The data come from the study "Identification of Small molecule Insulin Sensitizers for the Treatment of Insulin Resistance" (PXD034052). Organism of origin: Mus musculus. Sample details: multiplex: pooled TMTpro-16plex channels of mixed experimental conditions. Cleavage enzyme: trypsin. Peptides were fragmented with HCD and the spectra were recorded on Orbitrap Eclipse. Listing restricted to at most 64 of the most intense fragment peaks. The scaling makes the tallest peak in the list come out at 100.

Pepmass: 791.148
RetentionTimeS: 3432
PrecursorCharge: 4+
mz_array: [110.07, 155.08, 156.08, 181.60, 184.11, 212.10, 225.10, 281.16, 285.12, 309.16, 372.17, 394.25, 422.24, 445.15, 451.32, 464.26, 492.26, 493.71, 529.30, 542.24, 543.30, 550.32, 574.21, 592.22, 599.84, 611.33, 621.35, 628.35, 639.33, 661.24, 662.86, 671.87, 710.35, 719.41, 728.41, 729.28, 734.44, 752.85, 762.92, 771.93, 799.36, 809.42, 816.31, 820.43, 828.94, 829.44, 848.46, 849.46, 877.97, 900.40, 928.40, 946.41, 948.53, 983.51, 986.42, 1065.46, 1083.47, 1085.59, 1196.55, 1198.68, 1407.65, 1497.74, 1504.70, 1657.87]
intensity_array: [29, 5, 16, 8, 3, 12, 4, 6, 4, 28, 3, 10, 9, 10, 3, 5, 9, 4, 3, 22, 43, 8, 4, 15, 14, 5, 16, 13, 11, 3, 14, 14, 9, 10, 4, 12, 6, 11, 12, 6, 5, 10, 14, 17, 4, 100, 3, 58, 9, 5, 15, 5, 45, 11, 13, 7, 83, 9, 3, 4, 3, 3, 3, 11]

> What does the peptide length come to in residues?
27 residues long.

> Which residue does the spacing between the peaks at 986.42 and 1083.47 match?
A difference of 97.05 is observed; it matches proline (P), residue mass 97.05.

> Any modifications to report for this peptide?
Yes, list a TMTpro tag on the N-terminus and carbamidomethylation on C25.

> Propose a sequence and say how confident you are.
[TMTpro]-SSAALDVHIGSLSDPPNIPGLSHFC[Carbamidomethyl]EH (confident, 99%)

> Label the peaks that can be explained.
156.08 is y_1, 285.12 is y_2, 445.15 is y_3, 592.22 is y_4, 729.28 is y_5, 816.31 is y_6, 986.42 is y_8, 493.71 is y_8++, 1083.47 is y_9, 542.24 is y_9++, 1196.55 is y_10, 1407.65 is y_12, 1504.70 is y_13, 752.85 is y_13++, 550.32 is b_3, 621.35 is b_4, 734.44 is b_5, 849.46 is b_6, 948.53 is b_7, 1085.59 is b_8, 543.30 is b_8++, 1198.68 is b_9, 599.84 is b_9++, 628.35 is b_10++, 671.87 is b_11++, 728.41 is b_12++, 771.93 is b_13++, 1657.87 is b_14, 829.44 is b_14++, 877.97 is b_15++, 983.51 is b_17++, 574.21 is y_4-H2O, 1065.46 is y_9-H2O, 662.86 is b_11-H2O++, 719.41 is b_12-H2O++, 762.92 is b_13-H2O++, 820.43 is b_14-H2O++, 155.08 is int(PG), 184.11 is int(PN-CO), 212.10 is int(PN), 225.10 is int(SH), 309.16 is int(PPN), 372.17 is int(SHF), 422.24 is int(PPNI), 492.26 is int(PGLSH), 639.33 is int(PGLSHF), 110.07 is Imm-H

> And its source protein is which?
Insulin-degrading enzyme (Ide, Q9JHR7), residues 86 to 112.